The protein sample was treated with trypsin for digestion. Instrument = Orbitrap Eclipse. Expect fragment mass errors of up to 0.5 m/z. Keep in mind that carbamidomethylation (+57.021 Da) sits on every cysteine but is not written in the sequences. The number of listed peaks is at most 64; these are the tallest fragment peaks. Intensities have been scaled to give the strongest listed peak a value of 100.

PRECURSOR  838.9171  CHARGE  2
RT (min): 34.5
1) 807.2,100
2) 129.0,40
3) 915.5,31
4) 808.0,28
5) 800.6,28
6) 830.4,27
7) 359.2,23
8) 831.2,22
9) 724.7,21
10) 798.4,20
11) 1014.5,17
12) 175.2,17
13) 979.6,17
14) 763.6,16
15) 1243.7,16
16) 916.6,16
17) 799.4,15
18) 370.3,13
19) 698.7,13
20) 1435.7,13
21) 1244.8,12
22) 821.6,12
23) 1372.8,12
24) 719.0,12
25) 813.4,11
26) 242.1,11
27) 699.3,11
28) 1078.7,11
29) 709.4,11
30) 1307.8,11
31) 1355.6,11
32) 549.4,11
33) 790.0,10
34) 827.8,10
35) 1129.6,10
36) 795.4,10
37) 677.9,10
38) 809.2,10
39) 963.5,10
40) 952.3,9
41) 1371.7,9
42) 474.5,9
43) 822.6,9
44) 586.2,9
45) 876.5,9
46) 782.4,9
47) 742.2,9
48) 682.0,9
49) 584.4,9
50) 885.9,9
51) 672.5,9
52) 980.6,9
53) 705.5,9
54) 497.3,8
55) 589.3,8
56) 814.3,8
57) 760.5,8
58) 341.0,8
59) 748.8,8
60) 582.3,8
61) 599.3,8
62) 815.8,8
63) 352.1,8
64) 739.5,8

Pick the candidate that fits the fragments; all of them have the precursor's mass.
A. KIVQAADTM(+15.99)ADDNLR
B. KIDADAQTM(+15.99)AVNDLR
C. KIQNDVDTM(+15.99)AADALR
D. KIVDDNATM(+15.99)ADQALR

KIQNDVDTM(+15.99)AADALR, candidate C. Per candidate, the matched b and y ions number 5 for A, 4 for B, 13 for C and 5 for D.

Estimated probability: 99%
Ions assigned: y1 (175.2) | y3 (359.2) | y4 (474.5) | y7 (763.6) | y9 (979.6) | y10 (1078.7) | y12 (1307.8) | y13 (1435.7) | b2 (242.1) | b3 (370.3) | b7 (813.4) | b3-H2O (352.1) | b5-NH3 (582.3) | b7-H2O (795.4) | b13-H2O (1371.7) | y9 isotope (980.6)